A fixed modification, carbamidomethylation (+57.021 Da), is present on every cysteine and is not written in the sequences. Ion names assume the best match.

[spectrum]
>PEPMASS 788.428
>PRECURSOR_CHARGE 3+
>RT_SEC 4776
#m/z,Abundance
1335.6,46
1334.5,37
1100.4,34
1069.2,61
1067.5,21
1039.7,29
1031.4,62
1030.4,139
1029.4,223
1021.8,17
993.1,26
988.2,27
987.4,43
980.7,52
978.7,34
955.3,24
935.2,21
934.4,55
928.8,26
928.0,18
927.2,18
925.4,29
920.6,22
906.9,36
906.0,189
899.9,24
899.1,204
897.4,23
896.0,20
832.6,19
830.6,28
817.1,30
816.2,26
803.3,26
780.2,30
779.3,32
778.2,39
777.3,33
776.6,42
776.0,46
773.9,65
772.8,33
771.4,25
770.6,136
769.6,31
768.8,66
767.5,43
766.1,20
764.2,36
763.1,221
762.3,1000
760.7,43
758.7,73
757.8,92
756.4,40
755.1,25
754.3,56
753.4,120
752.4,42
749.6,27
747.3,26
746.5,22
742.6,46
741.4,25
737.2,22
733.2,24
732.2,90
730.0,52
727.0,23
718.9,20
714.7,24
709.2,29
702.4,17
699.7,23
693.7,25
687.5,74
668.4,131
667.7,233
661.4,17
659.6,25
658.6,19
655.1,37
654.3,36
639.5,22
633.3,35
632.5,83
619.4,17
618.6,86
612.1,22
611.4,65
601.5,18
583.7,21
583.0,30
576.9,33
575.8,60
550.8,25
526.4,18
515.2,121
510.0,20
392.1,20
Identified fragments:
667.7: b13 2+
1029.4: y9
1030.4: y9 M+1
515.2: y9 2+
732.2: y6 or y20 3+
632.5: b12 2+
741.4: b7
Candidate sequences:
#1 VAEVDRAPQLALAPEAPAIEFR | 90%
PTMs: none; Chemical formula: C106H171N29O32; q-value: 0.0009; Neutral mass: 2362.262 Da

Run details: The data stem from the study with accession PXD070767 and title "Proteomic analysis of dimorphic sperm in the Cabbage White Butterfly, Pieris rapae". Sample from Pieris rapae rapae. Sample details: health: wild-caught adult male. Proteolysis: trypsin. Run on Orbitrap Fusion Lumos, fragmented with CID. Fragments were measured at unit resolution, so match them within 0.5 m/z.